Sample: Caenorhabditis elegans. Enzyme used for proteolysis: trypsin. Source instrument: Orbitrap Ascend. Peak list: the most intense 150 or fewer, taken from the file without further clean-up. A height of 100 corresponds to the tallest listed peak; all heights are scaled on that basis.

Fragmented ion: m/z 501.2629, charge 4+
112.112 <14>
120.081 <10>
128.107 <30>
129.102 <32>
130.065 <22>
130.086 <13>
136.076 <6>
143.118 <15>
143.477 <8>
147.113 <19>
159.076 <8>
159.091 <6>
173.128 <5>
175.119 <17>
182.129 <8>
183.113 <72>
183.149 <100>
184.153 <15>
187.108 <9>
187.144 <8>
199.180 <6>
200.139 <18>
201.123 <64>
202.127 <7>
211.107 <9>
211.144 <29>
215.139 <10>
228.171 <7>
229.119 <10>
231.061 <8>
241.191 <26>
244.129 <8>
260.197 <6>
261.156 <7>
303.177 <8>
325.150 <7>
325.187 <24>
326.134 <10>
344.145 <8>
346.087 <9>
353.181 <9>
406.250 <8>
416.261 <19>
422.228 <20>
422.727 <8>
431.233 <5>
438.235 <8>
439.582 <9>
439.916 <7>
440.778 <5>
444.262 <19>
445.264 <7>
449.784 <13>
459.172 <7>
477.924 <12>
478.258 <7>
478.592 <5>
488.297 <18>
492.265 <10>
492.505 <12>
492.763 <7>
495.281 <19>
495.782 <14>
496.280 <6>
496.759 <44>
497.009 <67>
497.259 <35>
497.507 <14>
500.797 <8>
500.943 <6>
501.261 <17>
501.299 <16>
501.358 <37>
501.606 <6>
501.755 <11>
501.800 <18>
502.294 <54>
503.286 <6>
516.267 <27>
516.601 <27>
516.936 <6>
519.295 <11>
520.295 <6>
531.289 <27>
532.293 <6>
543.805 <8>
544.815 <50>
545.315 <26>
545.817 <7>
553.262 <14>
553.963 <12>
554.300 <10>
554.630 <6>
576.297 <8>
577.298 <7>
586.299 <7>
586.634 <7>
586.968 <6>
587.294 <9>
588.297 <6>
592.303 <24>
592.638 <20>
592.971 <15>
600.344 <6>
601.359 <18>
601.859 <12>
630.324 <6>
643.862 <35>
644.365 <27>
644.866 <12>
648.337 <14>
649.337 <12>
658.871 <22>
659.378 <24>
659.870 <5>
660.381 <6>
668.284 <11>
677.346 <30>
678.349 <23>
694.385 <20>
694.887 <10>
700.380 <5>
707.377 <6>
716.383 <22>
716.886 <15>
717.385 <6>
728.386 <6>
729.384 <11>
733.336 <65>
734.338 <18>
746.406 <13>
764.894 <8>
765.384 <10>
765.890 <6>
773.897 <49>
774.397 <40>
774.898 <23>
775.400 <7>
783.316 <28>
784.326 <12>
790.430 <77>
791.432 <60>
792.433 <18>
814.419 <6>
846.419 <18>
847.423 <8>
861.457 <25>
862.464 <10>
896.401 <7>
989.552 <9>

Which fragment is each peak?
175.12: y1 +R | 303.18: y2 +Q | 416.26: y3 +I | 531.29: y4 +D | 659.38: y5 +K | 861.46: y6 +W[Oxidation] | 431.23: y6^2+ | 989.55: y7 +K | 495.28: y7^2+ | 544.82: y8^2+ +V | 601.36: y9^2+ +I | 658.87: y10^2+ +D | 439.58: y10^3+ | 716.38: y11^2+ +D | 477.92: y11^3+ | 773.90: y12^2+ +D | 516.27: y12^3+ | 553.96: y13^3+ +L | 592.30: y14^3+ +D | 422.23: y6-H2O^2+ | 707.38: y11-H2O^2+ | 764.89: y12-H2O^2+ | 765.38: y12-NH3^2+ | 211.11: b2-NH3 | 325.15: b3-H2O | 326.13: b3-NH3 | 438.24: b4-H2O | 553.26: b5-H2O | 668.28: b6-H2O | 783.32: b7-H2O | 896.40: b8-H2O | 200.14: a2 | 496.76: prec-H2O^4+ | 497.01: prec-NH3^4+ | 501.26: prec^4+ | 344.15: int(DLD) | 346.09: int(DDD) | 459.17: int(DLDD) | 159.09: W immonium | 422.73: y6-H2O^2+ 13C | 439.92: y10^3+ 13C | 478.26: y11^3+ 13C | 478.59: y11^3+ 13C2 | 495.78: y7^2+ 13C | 496.28: y7^2+ 13C2 | 497.26: prec-NH3^4+ 13C | 497.51: prec-NH3^4+ 13C2 | 516.60: y12^3+ 13C | 516.94: y12^3+ 13C2 | 532.29: y4 13C | 545.32: y8^2+ 13C | 545.82: y8^2+ 13C2 | 554.30: y13^3+ 13C | 554.63: y13^3+ 13C2 | 592.64: y14^3+ 13C | 592.97: y14^3+ 13C2 | 601.86: y9^2+ 13C | 660.38: y5 13C | 716.89: y11^2+ 13C | 717.39: y11^2+ 13C2 | 765.89: y12-NH3^2+ 13C | 774.40: y12^2+ 13C | 774.90: y12^2+ 13C2 | 775.40: y12^2+ 13C3 | 862.46: y6 13C

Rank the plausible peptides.
QVDLDDDIVKW[Oxidation]KDIQR, probability 90%

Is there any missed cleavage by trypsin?
2; cleavage was missed after K10 and K12.

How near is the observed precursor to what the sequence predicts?
Theoretical m/z 501.2615; mass error +2.9 ppm.

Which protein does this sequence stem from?
Condensin complex subunit 1 (dpy-28, Q9U2M1), residues 190 to 205.